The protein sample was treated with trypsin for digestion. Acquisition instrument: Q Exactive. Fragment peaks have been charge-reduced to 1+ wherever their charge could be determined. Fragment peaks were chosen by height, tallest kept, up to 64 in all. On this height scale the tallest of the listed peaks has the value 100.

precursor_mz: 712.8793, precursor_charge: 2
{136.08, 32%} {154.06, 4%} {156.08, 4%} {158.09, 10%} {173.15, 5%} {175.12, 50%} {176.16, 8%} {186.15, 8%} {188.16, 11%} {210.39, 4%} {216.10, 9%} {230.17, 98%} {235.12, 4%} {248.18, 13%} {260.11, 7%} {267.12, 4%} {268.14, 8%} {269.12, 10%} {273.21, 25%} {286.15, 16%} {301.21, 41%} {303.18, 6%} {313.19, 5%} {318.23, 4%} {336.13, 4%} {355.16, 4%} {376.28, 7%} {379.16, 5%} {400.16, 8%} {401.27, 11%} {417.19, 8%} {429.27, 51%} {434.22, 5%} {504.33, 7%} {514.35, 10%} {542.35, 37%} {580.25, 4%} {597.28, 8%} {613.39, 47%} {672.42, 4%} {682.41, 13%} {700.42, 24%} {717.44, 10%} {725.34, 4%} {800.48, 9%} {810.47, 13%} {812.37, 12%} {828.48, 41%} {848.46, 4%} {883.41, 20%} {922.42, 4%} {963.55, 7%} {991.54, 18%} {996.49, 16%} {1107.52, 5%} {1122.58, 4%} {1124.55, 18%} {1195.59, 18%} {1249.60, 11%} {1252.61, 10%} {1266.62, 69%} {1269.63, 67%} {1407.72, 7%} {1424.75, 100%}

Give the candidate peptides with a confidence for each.
[TMT6plex]-AQLASQYMQR, probability 0.99

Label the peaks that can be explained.
1424.75 parent | 230.17 cleaved tag | 429.27 b2 | 175.12 y1 | 613.39 b4 | 828.48 b6 | 301.21 b1 | 542.35 b3 | 136.08 imm. Y | 273.21 a1 | 700.42 b5 | 883.41 y7 | 1124.55 y9 | 991.54 b7 | 996.49 y8 | 286.15 y2-17 | 682.41 b5-18 | 810.47 b6-18 | 812.37 y6 | 401.27 a2 | 514.35 a3 | 158.09 y1-17 | 216.10 internal SQ | 800.48 a6 | 417.19 y3-17 | 597.28 y4 | 963.55 a7 | 260.11 internal MQ | 303.18 y2 | 434.22 y3 | 1107.52 y9-17 | 379.16 internal SQY | 313.19 internal QLA | 1122.58 b8 | 580.25 y4-17 | 672.42 a5 | 725.34 y5

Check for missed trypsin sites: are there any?
Count: 0.

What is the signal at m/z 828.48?
m/z 828.48 is due to b6, that is, the first 6 residues (AQLASQ), charge 1+.

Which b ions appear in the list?
b1, b2, b3, b4, b5, b6, b7 and b8.